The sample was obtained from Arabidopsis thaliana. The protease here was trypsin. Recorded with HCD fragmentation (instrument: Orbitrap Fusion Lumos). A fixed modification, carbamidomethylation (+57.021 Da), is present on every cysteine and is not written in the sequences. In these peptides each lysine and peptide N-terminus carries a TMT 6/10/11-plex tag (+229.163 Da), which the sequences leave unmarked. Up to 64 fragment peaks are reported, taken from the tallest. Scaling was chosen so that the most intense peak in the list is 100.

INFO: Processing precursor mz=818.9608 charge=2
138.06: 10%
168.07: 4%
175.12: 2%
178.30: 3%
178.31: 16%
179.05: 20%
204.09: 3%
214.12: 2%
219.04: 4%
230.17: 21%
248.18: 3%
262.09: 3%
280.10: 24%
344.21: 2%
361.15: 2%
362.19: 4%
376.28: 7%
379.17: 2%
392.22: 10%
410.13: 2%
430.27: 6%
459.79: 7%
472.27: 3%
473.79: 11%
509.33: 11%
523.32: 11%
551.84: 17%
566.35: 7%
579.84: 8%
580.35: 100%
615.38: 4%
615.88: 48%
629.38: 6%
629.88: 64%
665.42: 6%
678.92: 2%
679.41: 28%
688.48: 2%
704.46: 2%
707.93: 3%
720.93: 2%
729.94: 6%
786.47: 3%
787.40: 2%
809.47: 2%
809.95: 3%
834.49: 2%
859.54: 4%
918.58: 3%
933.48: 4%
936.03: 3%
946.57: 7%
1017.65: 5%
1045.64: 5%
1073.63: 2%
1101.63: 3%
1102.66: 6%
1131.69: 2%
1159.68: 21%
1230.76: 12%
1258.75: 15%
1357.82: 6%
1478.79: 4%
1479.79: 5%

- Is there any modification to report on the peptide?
  No modification to report.

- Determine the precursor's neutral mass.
  1635.907 Da, the result of (m/z minus 1.00728) times 2.

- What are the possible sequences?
  1) TKGNSVGGVVTC | 99%

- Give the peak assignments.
  179.05 (y1), 280.10 (y2), 379.17 (y3), 688.48 (b2), 859.54 (b4), 946.57 (b5), 1045.64 (b6), 523.32 (b6++), 1102.66 (b7), 551.84 (b7++), 1159.68 (b8), 580.35 (b8++), 1258.75 (b9), 629.88 (b9++), 1357.82 (b10), 679.41 (b10++), 729.94 (b11++), 262.09 (y2-H2O), 361.15 (y3-H2O), 720.93 (b11-H2O++), 918.58 (a5), 1017.65 (a6), 1131.69 (a8), 1230.76 (a9), 809.95 (prec-H2O++), 214.12 (internal VGG), 230.17 (tag ion)